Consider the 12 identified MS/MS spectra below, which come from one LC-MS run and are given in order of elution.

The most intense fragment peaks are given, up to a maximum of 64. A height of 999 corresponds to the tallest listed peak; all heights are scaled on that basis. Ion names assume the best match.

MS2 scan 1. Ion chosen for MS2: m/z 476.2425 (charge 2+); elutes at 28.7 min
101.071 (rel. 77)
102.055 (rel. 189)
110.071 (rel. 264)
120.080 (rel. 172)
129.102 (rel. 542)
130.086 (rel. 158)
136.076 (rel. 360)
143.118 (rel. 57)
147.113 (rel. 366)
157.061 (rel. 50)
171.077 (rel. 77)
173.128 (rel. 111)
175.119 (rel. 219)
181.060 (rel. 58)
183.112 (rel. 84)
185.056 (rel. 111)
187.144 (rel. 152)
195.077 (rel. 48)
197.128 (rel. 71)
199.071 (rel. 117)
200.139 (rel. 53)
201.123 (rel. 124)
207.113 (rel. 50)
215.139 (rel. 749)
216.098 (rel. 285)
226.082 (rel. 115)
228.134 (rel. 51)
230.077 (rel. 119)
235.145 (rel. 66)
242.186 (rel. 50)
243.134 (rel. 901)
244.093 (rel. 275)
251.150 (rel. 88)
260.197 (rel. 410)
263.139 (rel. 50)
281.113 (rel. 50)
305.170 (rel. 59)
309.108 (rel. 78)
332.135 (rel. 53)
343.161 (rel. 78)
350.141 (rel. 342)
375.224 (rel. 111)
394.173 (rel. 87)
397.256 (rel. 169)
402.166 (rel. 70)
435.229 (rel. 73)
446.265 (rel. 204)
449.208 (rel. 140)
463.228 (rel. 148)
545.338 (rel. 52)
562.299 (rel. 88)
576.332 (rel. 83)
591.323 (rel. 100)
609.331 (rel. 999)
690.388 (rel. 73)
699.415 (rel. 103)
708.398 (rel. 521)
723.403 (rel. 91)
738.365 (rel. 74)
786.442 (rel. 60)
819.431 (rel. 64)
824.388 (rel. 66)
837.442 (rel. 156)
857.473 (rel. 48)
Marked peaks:
147.11	y1
260.20	y2
375.22	y3
446.27	y4
609.33	y5
305.17	y5++
708.40	y6
837.44	y7
244.09	b2
343.16	b3
129.10	y1-H2O
130.09	y1-NH3
242.19	y2-H2O
591.32	y5-H2O
690.39	y6-H2O
819.43	y7-H2O
226.08	b2-H2O
216.10	a2
449.21	internal-VYAD
102.06	imm(E)
136.08	imm(Y)
Likeliest peptide: NEVYADLK (confidence 99%)

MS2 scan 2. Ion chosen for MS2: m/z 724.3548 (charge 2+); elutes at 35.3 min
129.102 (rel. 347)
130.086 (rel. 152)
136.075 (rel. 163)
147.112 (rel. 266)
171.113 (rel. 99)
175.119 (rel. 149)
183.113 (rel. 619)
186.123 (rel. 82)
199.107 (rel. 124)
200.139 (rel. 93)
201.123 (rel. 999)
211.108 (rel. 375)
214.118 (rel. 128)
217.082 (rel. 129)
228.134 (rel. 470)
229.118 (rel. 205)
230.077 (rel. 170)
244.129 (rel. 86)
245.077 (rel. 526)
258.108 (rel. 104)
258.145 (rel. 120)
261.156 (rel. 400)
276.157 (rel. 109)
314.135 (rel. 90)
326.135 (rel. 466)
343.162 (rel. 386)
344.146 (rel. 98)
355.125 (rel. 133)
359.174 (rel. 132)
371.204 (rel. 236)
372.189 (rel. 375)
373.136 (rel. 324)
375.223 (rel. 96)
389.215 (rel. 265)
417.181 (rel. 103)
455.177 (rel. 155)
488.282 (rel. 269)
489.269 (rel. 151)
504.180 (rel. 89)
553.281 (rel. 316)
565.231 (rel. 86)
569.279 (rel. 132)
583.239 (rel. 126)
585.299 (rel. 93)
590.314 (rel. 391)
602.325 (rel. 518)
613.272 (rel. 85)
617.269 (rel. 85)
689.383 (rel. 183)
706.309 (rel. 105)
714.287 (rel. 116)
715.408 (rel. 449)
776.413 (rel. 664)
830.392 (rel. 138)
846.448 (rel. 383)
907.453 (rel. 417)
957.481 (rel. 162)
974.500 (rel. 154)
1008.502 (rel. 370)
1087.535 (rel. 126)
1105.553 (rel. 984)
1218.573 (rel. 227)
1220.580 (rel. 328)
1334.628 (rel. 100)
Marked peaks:
147.11	y1
276.16	y2
375.22	y3
489.27	y4
590.31	y5
689.38	y6
776.41	y7
907.45	y8
1008.50	y9
1105.55	y10
553.28	y10++
1220.58	y11
1334.63	y12
228.13	b2
343.16	b3
129.10	y1-H2O
130.09	y1-NH3
258.15	y2-H2O
1087.54	y10-H2O
211.11	b2-NH3
326.14	b3-NH3
200.14	a2
171.11	internal-PT-CO
183.11	internal-VT-H2O
186.12	internal-NV-CO
199.11	internal-PT
201.12	internal-VT
214.12	internal-NV
230.08	internal-ND
314.14	internal-DPT
417.18	internal-PTMS
Likeliest peptide: INDPTMSVTNVEK (confidence 90%)
Likely interfering peptide: EVDEQMLNVQNK/2 at m/z 723.85, with b2 229.12, y2 261.16, b3 344.15, y3 389.22, y4 488.28, y5 602.33, y6 715.41, y7 846.45, y10 1218.57

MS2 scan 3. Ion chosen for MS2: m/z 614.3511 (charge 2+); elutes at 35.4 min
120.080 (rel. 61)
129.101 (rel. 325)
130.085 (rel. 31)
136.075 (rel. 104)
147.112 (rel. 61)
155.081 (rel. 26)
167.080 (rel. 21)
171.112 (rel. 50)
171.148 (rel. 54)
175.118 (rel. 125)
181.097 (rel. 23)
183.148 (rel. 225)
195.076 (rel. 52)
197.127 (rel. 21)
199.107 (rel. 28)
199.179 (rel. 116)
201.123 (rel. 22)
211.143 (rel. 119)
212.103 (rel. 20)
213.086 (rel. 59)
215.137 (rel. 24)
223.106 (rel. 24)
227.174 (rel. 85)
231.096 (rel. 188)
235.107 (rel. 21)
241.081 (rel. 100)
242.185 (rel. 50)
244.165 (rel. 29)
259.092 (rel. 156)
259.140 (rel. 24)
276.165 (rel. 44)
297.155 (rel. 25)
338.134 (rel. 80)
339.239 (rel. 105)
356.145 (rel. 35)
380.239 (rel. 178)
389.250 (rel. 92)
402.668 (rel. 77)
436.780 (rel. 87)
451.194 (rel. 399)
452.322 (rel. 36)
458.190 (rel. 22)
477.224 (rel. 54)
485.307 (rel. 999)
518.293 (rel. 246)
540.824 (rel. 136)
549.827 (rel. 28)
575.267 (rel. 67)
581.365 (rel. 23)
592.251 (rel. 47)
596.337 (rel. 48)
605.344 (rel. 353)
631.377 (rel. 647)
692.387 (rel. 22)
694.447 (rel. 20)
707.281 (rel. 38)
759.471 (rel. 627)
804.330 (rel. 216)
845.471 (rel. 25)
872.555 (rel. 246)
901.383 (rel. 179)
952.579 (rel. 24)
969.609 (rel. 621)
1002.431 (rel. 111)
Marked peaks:
175.12	y1
276.17	y2
389.25	y3
518.29	y4
631.38	y5
759.47	y6
380.24	y6++
872.56	y7
436.78	y7++
969.61	y8
485.31	y8++
549.83	y9++
259.09	b2
356.15	b3
259.14	y2-NH3
952.58	y8-NH3
540.82	y9-H2O++
241.08	b2-H2O
338.13	b3-H2O
231.10	a2
605.34	parent-H2O++
183.15	internal-PL-CO
197.13	internal-IT-H2O
211.14	internal-PL
215.14	internal-IT
242.19	internal-LK
339.24	internal-PLK
452.32	internal-PLKL
581.37	internal-PLKLE
694.45	internal-PLKLEI
Likeliest peptide: EEPLKLEITR (confidence 99%)

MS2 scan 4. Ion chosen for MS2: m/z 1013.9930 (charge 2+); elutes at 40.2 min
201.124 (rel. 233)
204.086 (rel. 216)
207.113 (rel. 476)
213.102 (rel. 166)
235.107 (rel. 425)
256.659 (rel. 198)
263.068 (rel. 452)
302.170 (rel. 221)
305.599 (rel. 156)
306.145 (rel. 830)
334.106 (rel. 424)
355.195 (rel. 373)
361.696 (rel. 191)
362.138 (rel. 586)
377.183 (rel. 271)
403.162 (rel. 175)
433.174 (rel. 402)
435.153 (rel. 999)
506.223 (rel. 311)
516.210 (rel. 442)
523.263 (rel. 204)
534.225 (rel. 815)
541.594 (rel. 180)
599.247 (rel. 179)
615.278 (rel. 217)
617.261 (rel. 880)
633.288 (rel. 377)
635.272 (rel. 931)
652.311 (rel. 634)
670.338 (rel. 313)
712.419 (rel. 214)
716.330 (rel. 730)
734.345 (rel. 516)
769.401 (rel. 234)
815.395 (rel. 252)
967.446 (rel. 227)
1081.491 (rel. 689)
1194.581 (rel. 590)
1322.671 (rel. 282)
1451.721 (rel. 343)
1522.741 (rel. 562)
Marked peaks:
523.26	y4
652.31	y5
967.45	y8
1081.49	y9
1194.58	y10
1322.67	y11
1451.72	y12
1522.74	y13
235.11	b2
306.15	b3
377.18	b4
635.27	y5-NH3
815.40	b8-H2O
207.11	a2
Likeliest peptide: SFAAQAEKINSIDEYANR (confidence 99%)

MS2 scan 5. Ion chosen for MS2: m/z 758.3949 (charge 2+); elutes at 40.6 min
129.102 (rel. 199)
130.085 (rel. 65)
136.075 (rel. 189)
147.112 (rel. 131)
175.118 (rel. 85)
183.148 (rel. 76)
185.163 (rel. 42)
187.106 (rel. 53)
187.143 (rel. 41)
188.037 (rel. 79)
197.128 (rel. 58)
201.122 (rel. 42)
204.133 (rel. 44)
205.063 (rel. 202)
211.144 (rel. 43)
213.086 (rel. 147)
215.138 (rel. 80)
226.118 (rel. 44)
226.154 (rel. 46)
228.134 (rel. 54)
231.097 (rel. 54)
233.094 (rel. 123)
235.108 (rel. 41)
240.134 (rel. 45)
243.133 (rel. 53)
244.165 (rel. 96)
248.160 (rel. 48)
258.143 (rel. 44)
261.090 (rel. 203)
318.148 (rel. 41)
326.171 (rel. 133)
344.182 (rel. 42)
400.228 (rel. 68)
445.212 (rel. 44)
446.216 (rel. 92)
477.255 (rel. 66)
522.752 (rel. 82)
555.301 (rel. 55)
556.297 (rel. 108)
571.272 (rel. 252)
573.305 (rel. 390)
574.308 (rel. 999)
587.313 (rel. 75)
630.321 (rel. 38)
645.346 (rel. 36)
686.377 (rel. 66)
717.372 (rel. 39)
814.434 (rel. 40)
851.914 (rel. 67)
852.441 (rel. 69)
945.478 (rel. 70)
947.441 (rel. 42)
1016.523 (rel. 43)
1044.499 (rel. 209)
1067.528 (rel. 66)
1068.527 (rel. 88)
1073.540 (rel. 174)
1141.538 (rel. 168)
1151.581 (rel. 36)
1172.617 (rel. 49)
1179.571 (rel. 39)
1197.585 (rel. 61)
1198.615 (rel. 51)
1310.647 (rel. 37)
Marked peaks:
147.11	y1
244.17	y2
587.31	y7
686.38	y8
814.43	y9
945.48	y10
1016.52	y11
1172.62	y13
231.10	b2
344.18	b3
1073.54	b11
129.10	y1-H2O
130.09	y1-NH3
226.15	y2-H2O
213.09	b2-H2O
326.17	b3-H2O
Likeliest peptide: ETLVGAMQVGSGAAPK (confidence 99%)

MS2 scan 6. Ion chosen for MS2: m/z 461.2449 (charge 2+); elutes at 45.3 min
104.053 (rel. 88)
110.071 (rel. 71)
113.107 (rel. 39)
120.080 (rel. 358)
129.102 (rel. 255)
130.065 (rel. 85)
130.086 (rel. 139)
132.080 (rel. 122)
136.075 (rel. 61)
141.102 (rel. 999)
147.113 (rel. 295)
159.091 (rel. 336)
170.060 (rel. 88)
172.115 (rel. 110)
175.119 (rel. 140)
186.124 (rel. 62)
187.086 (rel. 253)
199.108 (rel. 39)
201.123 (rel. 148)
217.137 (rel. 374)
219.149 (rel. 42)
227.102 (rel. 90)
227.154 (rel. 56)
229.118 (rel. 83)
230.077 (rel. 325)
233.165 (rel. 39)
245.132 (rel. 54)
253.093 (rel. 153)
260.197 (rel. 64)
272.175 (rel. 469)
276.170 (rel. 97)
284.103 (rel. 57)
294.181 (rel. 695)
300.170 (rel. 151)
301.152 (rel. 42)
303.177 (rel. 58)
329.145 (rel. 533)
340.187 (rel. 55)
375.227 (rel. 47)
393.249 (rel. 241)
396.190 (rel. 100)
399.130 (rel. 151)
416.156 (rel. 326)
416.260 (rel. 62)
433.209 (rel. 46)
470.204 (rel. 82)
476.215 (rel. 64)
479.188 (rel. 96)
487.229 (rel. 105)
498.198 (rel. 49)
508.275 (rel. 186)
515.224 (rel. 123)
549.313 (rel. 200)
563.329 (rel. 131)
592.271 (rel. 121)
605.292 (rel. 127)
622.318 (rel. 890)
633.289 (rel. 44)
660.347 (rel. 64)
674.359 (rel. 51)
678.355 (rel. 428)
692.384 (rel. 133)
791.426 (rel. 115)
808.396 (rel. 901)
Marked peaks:
147.11	y1
294.18	y2
393.25	y3
508.28	y4
622.32	y5
808.40	y6
300.17	b2
129.10	y1-H2O
130.09	y1-NH3
276.17	y2-H2O
605.29	y5-NH3
396.19	y6-NH3++
272.18	a2
230.08	internal-ND
329.15	internal-NDV
416.16	internal-WND
476.22	internal-NDVF
515.22	internal-WNDV
120.08	imm(F)
159.09	imm(W)
Likeliest peptide: LWNDVFK (confidence 99%)

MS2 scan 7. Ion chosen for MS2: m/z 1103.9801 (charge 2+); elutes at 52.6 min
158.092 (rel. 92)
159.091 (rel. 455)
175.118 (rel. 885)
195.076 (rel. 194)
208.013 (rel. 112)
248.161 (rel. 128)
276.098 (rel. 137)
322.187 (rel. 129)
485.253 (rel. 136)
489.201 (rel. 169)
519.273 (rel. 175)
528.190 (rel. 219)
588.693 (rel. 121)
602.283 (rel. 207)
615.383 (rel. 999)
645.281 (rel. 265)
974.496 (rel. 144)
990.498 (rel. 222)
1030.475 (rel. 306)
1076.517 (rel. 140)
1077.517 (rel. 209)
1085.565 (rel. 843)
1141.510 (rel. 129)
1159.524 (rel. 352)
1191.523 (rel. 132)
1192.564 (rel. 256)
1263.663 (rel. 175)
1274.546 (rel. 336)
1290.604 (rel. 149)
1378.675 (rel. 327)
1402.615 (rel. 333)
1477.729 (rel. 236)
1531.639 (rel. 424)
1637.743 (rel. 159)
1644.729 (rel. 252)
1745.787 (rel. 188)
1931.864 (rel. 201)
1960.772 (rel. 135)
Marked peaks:
175.12	y1
322.19	y2
485.25	y3
645.28	y4
1030.48	y8
1159.52	y9
1274.55	y10
1402.62	y11
1531.64	y12
1644.73	y13
1745.79	y14
1931.86	y15
276.10	b2
158.09	y1-NH3
1141.51	y9-H2O
159.09	imm(W)
Likeliest peptide: QM(ox)WTLEQDEGSQIC(cam)YFR (confidence 99%)

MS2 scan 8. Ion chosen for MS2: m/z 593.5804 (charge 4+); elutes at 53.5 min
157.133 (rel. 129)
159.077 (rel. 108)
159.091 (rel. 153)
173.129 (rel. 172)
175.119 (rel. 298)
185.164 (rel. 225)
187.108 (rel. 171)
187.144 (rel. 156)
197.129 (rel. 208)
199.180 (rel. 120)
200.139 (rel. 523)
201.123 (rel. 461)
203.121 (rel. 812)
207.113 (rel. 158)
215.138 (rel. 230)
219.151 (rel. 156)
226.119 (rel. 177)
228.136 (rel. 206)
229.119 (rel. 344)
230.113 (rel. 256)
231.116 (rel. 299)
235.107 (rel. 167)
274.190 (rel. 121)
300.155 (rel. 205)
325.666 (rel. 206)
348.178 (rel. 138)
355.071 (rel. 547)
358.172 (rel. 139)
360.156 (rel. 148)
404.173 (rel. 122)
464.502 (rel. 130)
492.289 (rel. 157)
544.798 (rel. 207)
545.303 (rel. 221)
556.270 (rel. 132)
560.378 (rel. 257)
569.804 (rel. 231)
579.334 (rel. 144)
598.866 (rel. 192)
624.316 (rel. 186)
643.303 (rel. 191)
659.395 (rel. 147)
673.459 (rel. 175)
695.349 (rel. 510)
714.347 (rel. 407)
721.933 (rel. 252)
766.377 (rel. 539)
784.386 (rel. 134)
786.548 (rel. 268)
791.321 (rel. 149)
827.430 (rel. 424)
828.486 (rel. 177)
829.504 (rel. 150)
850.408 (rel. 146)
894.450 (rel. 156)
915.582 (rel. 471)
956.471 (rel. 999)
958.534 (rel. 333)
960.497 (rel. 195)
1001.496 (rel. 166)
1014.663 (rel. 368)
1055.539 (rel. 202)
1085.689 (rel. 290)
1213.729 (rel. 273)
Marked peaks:
560.38	y5
673.46	y6
786.55	y7
915.58	y8
1014.66	y9
1085.69	y10
1213.73	y11
721.93	y13++
159.08	b2
624.32	b6
695.35	b7
348.18	b7++
766.38	b8
598.87	y11-NH3++
784.39	b15-H2O++
300.16	internal-AVE
358.17	internal-TQQ
Likeliest peptide: TGHLSQAAYTQQAVEILTALKK (confidence 98%)

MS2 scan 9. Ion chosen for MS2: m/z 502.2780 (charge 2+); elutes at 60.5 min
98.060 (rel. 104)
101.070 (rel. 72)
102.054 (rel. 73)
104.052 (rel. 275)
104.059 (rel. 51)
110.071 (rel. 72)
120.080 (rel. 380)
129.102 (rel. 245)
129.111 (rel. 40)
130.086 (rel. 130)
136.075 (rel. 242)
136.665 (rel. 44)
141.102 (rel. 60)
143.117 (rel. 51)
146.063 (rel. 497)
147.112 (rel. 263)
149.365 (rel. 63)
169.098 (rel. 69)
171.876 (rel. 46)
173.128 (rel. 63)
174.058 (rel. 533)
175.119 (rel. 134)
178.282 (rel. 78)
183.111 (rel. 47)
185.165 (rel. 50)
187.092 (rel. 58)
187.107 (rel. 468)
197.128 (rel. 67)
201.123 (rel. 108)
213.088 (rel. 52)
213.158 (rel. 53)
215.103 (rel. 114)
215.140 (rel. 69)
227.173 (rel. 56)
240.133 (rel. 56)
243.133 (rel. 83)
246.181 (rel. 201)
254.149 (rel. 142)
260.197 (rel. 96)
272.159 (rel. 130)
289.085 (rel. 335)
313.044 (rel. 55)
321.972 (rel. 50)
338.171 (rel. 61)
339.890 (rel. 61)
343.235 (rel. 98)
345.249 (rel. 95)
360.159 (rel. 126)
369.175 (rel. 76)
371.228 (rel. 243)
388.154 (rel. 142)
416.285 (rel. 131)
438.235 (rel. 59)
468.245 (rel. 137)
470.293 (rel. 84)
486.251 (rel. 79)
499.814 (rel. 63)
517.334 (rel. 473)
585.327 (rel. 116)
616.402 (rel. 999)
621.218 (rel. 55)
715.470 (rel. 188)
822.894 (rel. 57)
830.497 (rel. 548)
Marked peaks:
147.11	y1
246.18	y2
345.25	y3
416.29	y4
517.33	y5
616.40	y6
715.47	y7
830.50	y8
174.06	b1
289.09	b2
388.15	b3
129.10	y1-H2O
130.09	y1-NH3
146.06	a1
360.16	a3
173.13	internal-VT-CO
183.11	internal-VT-H2O
187.11	internal-DV-CO
201.12	internal-VT
215.10	internal-DV
254.15	internal-VTA-H2O
272.16	internal-VTA
371.23	internal-VVTA
104.05	imm(M)
Likeliest peptide: (ac)-MDVVTAVVK (confidence 99%)

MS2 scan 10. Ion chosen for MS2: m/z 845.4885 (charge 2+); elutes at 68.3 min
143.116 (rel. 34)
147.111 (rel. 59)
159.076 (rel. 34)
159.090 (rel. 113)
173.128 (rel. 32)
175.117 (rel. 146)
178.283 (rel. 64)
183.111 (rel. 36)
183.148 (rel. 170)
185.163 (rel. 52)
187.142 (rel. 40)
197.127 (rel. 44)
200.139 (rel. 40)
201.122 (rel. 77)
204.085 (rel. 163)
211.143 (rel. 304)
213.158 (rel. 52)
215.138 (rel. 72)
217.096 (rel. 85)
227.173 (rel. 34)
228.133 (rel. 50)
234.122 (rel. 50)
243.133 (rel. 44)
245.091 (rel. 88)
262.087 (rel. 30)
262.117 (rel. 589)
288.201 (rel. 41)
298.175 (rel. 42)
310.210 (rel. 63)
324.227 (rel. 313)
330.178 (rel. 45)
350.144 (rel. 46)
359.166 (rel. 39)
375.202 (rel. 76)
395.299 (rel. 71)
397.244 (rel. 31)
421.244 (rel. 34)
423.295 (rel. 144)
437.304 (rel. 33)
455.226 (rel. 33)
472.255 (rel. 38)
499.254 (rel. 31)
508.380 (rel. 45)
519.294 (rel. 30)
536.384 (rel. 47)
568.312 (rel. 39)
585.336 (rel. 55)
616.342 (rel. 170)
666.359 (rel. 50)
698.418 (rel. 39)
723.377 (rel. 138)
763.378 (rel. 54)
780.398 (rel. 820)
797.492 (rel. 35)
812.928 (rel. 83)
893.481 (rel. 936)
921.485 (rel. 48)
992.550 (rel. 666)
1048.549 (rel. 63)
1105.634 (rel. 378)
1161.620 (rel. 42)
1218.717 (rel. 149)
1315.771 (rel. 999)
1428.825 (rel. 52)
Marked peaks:
175.12	y1
288.20	y2
666.36	y6
723.38	y7
780.40	y8
893.48	y9
992.55	y10
1105.63	y11
1218.72	y12
1315.77	y13
262.12	b2
375.20	b3
472.26	b4
585.34	b5
698.42	b6
797.49	b7
763.38	y8-NH3
245.09	b2-NH3
455.23	b4-NH3
568.31	b5-NH3
234.12	a2
183.15	internal-LP-CO
185.16	internal-LV-CO
187.14	internal-TI-CO
197.13	internal-TI-H2O
200.14	internal-NL-CO
211.14	internal-LP
213.16	internal-LV
215.14	internal-TI
227.17	internal-LL
228.13	internal-NL
324.23	internal-LPL
423.30	internal-PLLV
Likeliest peptide: FNLPLLVLGGGGYTIR (confidence 99%)

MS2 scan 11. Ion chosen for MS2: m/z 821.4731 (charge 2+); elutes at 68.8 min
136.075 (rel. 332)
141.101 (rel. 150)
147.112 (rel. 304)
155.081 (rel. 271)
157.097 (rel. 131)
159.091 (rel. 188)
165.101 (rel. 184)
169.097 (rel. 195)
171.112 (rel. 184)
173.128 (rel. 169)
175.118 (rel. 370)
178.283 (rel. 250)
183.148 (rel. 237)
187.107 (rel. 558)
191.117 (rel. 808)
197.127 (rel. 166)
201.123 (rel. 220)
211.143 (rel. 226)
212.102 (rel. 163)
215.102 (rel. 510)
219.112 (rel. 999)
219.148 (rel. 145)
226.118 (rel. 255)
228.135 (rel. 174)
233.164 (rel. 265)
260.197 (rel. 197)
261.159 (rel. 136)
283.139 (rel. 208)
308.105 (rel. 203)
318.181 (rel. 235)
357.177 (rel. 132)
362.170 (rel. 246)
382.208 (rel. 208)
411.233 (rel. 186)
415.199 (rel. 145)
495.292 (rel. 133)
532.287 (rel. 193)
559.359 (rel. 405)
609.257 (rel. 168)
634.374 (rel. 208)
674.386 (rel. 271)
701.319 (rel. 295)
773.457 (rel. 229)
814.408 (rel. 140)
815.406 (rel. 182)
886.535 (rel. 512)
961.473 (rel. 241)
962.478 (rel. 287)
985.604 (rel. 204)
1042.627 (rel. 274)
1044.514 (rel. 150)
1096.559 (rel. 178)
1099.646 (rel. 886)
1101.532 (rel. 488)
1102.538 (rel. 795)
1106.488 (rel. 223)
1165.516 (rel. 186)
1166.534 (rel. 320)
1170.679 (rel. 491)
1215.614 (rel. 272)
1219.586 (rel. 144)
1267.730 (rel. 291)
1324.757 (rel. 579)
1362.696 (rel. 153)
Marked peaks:
147.11	y1
260.20	y2
559.36	y4
674.39	y5
773.46	y6
886.54	y7
985.60	y8
1042.63	y9
1099.65	y10
1170.68	y11
1267.73	y12
634.37	y12++
1324.76	y13
219.11	b2
318.18	b3
191.12	a2
226.12	internal-GPA
283.14	internal-GPAG
382.21	internal-PAGGV
415.20	internal-DWL
495.29	internal-PAGGVL
159.09	imm(W)
Likeliest peptide: AFVGPAGGVLVDWLIK (confidence 99%)

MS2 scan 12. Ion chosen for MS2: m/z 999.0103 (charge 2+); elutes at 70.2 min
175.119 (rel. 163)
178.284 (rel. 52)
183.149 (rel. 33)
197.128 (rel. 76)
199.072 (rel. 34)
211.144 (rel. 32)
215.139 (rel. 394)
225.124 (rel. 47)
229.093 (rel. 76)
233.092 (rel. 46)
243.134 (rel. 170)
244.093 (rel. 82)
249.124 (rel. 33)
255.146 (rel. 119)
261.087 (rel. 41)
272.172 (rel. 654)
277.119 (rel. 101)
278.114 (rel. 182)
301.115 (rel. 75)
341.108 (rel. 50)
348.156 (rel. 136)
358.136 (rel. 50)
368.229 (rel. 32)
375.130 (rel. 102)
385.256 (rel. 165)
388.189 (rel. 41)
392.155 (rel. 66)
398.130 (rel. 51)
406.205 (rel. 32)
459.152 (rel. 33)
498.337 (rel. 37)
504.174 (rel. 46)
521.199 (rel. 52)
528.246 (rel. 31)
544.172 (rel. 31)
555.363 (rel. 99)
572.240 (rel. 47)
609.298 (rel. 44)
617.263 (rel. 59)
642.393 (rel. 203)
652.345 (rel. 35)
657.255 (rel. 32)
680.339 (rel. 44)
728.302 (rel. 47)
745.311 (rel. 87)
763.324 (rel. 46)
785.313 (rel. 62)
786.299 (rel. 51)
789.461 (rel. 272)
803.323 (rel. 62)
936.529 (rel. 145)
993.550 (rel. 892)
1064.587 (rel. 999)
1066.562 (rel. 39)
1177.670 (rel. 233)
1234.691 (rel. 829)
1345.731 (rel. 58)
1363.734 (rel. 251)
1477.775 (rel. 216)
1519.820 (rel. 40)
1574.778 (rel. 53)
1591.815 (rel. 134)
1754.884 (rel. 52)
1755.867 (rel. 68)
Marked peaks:
175.12	y1
272.17	y2
385.26	y3
498.34	y4
555.36	y5
642.39	y6
789.46	y7
936.53	y8
993.55	y9
1064.59	y10
1177.67	y11
1234.69	y12
1363.73	y13
1477.78	y14
1591.82	y15
1754.88	y16
243.13	b2
763.32	b6
255.15	y2-NH3
368.23	y3-NH3
1345.73	y13-H2O
225.12	b2-H2O
388.19	b3-H2O
745.31	b6-H2O
803.32	b7-NH3
215.14	a2
183.15	internal-IP-CO
211.14	internal-IP
229.09	internal-NN
244.09	internal-NE
278.11	internal-YN
301.12	internal-NEG
358.14	internal-NNE
392.16	internal-YNN
521.20	internal-YNNE
Likeliest peptide: EIYNNEGLAGFFSGIIPR (confidence 99%)

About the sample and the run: Experimental condition: organism: Dichocoenia stokesii; material: coral nubbin (tissue with skeleton). The digestion used trypsin. Instrument | Orbitrap Fusion Lumos.